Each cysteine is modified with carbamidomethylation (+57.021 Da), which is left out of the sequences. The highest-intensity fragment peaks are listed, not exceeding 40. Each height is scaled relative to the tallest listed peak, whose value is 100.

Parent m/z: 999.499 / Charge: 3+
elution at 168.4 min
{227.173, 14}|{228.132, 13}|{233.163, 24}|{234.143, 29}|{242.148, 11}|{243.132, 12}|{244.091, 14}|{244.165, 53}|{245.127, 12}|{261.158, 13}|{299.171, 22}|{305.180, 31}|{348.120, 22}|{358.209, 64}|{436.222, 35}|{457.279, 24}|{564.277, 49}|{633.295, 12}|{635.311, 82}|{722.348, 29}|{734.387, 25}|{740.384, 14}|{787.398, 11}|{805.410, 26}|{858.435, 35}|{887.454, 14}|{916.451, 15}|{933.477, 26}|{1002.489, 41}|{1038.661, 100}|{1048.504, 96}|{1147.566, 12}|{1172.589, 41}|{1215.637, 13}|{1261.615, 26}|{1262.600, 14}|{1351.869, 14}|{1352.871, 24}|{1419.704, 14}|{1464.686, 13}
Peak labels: 228.132 = int. LGG | 233.163 = int. FI-CO | 234.143 = y2 | 242.148 = int. GLA | 243.132 = int. EL | 244.091 = int. DQ | 245.127 = y5-H2O^2 | 261.158 = int. FI | 299.171 = int. QAV | 305.180 = y3 | 348.120 = int. SME | 358.209 = int. PFI | 436.222 = y4 | 457.279 = int. PFIV | 564.277 = y6 | 635.311 = y7 | 734.387 = y8 | 787.398 = b8 | 858.435 = b9 | 916.451 = y10-NH3 | 933.477 = y10 | 1048.504 = y11 | 1147.566 = y12 | 1215.637 = b12 | 1261.615 = y13
What it could be:
- VSMELGGLAPFIVFDSANVDQAVAGAMASK via the M+1 peak, moderate, 70%
- VSMELGGLAPFIVFDSAN[+0.9840]VDQAVAGAMASK, very weak, 15%
- another sequence or form, very weak, 15%
The extra dalton could be deamidation or an isotope peak.
Protein match: Succinate-semialdehyde dehydrogenase, mitochondrial (Aldh5a1, Q8BWF0)
Protein positions: 291-320
Species: Mus musculus
Observed mass: 2995.475 Da (M+1 peak)

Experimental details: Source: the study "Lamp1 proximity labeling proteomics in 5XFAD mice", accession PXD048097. Sample source (organism): Mus musculus. Recorded for this sample: treatment: proximity labeling with Lamp1 bait. Proteolysis: trypsin. Mass spectrometer: Q Exactive. Fragmentation method: HCD.